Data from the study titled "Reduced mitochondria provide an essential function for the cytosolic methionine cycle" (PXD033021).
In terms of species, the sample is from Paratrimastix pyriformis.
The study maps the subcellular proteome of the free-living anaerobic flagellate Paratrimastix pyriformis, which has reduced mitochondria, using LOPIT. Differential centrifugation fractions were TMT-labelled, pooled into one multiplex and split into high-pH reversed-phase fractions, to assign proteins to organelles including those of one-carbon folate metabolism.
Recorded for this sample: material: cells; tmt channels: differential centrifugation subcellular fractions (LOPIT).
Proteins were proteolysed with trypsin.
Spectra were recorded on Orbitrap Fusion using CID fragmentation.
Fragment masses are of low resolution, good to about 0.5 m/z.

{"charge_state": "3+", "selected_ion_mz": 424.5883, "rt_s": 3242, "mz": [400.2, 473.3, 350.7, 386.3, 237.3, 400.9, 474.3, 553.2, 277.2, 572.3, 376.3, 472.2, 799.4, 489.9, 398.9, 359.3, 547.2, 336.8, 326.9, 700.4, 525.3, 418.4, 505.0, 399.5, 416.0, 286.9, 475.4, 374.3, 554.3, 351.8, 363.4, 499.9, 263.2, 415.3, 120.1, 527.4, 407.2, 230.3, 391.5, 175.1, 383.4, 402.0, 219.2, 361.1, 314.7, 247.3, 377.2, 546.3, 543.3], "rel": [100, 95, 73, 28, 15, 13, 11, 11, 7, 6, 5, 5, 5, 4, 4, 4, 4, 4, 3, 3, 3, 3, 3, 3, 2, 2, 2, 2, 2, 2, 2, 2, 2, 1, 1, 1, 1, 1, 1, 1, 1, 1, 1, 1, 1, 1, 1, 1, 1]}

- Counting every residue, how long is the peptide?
  Residue count: 7.

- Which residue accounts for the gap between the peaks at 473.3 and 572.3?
  Subtraction gives 99.0, which matches the residue mass of valine (V) (99.1).

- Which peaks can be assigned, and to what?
  237.3 y2²⁺; 277.2 b3²⁺; 286.9 y3²⁺; 350.7 b4²⁺; 376.3 y1; 377.2 y1 M+1; 400.2 b5²⁺; 473.3 y2; 474.3 y2 M+1; 525.3 a3; 553.2 b3; 554.3 b3 M+1; 572.3 y3; 700.4 b4; 799.4 b5

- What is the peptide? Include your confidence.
  1) (tmt)-EGHFVPK(tmt), firm, 99%

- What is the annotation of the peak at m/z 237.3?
  m/z 237.3 corresponds to y2²⁺, i.e. the last 2 residues (PK), charge 2+.

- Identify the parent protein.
  Large subunit ribosomal protein L21e (PAPYR_6954, A0ABQ8ULE5), residues 82 to 88.

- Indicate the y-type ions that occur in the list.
  y1, y2 and y3.